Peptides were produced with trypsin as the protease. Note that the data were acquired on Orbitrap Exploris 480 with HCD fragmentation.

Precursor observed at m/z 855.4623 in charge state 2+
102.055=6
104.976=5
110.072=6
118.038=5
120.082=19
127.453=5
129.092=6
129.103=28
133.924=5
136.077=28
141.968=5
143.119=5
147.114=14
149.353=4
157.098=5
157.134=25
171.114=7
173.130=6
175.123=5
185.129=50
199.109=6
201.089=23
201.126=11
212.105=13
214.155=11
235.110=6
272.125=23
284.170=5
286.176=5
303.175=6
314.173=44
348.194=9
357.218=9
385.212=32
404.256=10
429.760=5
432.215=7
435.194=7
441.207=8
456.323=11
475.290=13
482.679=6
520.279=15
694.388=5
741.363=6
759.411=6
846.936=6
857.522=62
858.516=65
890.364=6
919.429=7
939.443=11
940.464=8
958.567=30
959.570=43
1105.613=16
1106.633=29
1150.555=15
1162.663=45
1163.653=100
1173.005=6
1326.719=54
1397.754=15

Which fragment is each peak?
102.06 = imm. E, 120.08 = imm. F, 129.10 = y1-H2O, 136.08 = imm. Y, 147.11 = y1, 157.13 = a2, 185.13 = b2, 272.13 = int. AEA, 286.18 = a3, 314.17 = b3, 357.22 = a4, 385.21 = b4, 404.26 = y4, 435.19 = int. AEAY, 475.29 = y5, 846.94 = precursor-NH3++, 857.52 = y9, 958.57 = y10, 1105.61 = y11, 1162.66 = y12

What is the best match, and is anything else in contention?
LAEAYGFTPTALAASVK - 0.99

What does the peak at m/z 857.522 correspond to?
The signal at m/z 857.522 is annotated y9: the last 9 residues (PTALAASVK), charge 1+.